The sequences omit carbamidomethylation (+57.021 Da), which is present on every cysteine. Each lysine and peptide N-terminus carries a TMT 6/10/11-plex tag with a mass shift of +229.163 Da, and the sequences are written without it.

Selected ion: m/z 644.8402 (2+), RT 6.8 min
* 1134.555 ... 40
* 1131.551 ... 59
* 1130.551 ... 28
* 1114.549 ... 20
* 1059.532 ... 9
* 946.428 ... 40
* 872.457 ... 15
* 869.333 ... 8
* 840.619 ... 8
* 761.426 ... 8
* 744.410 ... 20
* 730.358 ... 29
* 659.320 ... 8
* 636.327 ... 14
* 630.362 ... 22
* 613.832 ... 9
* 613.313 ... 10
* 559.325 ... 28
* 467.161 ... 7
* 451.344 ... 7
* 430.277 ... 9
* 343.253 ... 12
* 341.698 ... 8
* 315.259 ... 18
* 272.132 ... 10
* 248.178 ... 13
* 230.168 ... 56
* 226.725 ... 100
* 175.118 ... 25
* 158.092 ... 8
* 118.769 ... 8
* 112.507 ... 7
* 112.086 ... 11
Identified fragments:
y1 +R	175.118
y5	659.320
y6 +A	730.358
y8 +SE	946.428
b1 +L	343.253
b2 +S	430.277
b3 +E	559.325
b4 +A	630.362
b5 +N	744.410
b6 +Q	872.457
b8 +QN	1114.549
y1-NH3	158.092
y2-NH3	272.132
a1	315.259
prec-NH3++	636.327
imm(R-NH3)	112.086
cleaved tag	230.168
Putative peptide: LSEANQQNR
How sure: very high
Molecular formula: C49[13C]4H90N17[15N]O19 | Error: -5.9 ppm | Cleavages seen: 7 of 8 | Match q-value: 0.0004 | Precursor neutral mass: 1287.666 Da | Stretches of unproven order: Q7-N8

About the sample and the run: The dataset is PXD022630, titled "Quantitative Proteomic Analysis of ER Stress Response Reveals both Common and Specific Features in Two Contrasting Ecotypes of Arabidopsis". This one is from Arabidopsis thaliana. Proteins were cut into peptides with trypsin. For these measurements the instrument was Q Exactive and fragmentation was done by HCD.